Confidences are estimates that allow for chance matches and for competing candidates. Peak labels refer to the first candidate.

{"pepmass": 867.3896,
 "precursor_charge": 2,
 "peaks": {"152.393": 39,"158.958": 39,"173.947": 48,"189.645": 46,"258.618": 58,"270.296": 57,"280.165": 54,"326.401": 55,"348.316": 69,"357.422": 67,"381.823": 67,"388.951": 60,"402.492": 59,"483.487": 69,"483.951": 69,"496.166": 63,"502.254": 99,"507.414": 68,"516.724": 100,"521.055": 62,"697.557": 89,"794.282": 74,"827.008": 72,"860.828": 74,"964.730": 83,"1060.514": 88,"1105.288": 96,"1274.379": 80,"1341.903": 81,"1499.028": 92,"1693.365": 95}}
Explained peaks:
| m/z | ion |
|---|---|
| 502.254 | y4 |
| 1060.514 | y9 |
Candidate: EQDSDVSEDVKPEEK [60%]

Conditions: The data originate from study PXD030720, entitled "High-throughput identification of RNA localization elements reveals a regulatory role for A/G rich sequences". The sample comes from Mus musculus. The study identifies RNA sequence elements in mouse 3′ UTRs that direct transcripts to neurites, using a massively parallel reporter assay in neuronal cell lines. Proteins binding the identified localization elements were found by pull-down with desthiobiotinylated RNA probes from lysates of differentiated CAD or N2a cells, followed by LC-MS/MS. The sample: material: RNA pull-down eluate from differentiated neuronal cell lysate; extract: desthiobiotinylated RNA affinity purification. Proteolysis: trypsin. For these measurements the instrument was Q Exactive HF. Fragments with a clear isotope pattern were recalculated as singly charged ions.